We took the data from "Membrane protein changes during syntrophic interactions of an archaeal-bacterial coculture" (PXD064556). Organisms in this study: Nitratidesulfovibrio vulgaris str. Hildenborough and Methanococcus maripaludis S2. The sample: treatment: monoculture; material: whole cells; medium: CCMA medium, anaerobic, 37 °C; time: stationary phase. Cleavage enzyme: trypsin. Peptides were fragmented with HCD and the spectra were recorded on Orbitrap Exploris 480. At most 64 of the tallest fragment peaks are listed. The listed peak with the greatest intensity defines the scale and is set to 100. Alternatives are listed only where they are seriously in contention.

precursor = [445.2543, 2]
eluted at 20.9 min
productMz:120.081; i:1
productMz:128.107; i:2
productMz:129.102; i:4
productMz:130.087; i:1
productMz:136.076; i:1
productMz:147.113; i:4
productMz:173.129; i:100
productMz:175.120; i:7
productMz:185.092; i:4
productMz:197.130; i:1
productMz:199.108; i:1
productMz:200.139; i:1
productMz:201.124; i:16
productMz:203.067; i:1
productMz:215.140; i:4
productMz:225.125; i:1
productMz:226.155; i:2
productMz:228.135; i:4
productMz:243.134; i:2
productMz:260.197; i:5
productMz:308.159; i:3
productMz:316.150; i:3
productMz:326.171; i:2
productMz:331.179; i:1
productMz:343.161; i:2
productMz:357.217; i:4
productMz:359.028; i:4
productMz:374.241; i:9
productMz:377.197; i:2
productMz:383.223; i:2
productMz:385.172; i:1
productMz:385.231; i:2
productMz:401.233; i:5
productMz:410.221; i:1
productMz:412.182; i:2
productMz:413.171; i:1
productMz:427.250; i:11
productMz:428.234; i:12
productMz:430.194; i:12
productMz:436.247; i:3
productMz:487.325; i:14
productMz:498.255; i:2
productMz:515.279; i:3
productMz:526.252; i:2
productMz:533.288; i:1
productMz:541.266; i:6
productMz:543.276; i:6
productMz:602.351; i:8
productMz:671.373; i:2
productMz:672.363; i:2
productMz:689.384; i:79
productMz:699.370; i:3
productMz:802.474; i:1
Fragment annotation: 147.113 [y1 +K], 260.197 [y2 +L], 374.241 [y3 +N], 487.325 [y4 +I], 602.351 [y5 +D], 689.384 [y6 +S], 802.474 [y7 +L], 201.124 [b2 +SL], 129.102 [y1-18], 130.087 [y1-17], 357.217 [y3-17], 671.373 [y6-18], 672.363 [y6-17], 385.172 [b4-18], 498.255 [b5-18], 173.129 [a2], 436.247 [p-18^2+], 200.139 [internal-IN-28], 203.067 [internal-SD], 228.135 [internal-IN], 316.150 [internal-LSD], 343.161 [internal-DIN], 430.194 [internal-SDIN]
Best match: SLSDINLK (firm)
PTMs: none; Matched intensity: 75%; Cleavages seen: 7 of 7; Source protein: O-phosphoserine--tRNA(Cys) ligase (sepS, Q6LZE1); Location: 499-506; Protein's organism: Methanococcus maripaludis; Measured neutral mass: 888.494 Da; Stretches of unproven order: none